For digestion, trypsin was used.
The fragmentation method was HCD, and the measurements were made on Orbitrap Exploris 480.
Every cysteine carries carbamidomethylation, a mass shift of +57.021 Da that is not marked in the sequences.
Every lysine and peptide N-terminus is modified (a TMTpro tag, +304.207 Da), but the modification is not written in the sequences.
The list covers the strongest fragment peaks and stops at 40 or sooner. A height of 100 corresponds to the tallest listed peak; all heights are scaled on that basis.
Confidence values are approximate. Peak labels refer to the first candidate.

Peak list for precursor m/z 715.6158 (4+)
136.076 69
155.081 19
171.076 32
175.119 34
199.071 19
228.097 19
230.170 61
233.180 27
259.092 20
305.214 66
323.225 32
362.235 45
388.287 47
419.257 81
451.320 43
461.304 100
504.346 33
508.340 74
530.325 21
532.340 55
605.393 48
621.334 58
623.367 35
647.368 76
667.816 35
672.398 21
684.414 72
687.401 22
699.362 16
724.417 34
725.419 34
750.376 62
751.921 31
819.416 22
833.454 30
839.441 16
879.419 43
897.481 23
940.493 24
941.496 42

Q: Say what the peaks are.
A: 451.320 y1 | 508.340 y2 | 623.367 y3 | 724.417 y4 | 839.441 y5 | 940.493 y6 | 362.235 b1 | 461.304 b2 | 621.334 b3 | 750.376 b4 | 879.419 b5 | 725.419 int. YEK | 136.076 imm Y | 305.214 intact tag

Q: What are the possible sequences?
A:
1. GVCEETSGAYEKTDTDGK - 99%

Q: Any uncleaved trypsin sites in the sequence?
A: Yes: after K12 (1 in all).

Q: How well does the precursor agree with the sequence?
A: The error is -3.0 ppm relative to the theoretical m/z of 715.6179.

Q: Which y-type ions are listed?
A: y1, y2, y3, y4, y5 and y6.